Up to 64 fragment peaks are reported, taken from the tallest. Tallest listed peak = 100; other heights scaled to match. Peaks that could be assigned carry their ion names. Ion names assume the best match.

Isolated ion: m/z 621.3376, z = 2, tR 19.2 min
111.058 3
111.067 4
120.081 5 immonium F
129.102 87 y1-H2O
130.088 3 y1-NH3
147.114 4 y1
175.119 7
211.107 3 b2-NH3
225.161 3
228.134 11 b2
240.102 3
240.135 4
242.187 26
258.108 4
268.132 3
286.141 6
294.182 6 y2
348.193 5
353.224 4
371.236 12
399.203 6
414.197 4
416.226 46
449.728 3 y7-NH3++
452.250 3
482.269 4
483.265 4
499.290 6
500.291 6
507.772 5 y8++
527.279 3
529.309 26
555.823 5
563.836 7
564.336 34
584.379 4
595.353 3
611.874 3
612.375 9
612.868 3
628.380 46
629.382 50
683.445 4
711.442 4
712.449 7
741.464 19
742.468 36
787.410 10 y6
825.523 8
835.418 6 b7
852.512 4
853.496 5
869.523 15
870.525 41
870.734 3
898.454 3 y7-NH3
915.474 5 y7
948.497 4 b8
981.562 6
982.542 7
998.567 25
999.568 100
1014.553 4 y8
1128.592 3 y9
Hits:
#1 INVQHENIFK (0.90)
PTMs: none
Chemical formula: C56H88N16O16
Theoretical neutral mass: 1240.6564 Da
Precursor mass error: +3.4 ppm
Protein: UPF0237 protein MMP0657 (MMP0657, Q6LZH1)
Protein's organism: Methanococcus maripaludis
Measured neutral mass: 1240.661 Da
Order not shown by the fragments: H5-N7
Probably co-isolated: LKEQIVLPSGR (2+), giving 175.119 = y1 | 242.187 = b2 | 416.226 = y4 | 499.290 = b4 | 529.309 = y5 | 612.375 = b5 | 628.380 = y6 | 711.442 = b6 | 741.464 = y7 | 869.523 = y8 | 998.567 = y9

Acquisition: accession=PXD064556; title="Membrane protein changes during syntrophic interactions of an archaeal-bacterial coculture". Organisms in this study: Nitratidesulfovibrio vulgaris str. Hildenborough and Methanococcus maripaludis S2. Sample details: treatment: monoculture; material: whole cells; medium: CCMA medium, anaerobic, 37 °C; time: stationary phase. Enzyme: trypsin. Peptides were fragmented with HCD and the spectra were recorded on Orbitrap Exploris 480.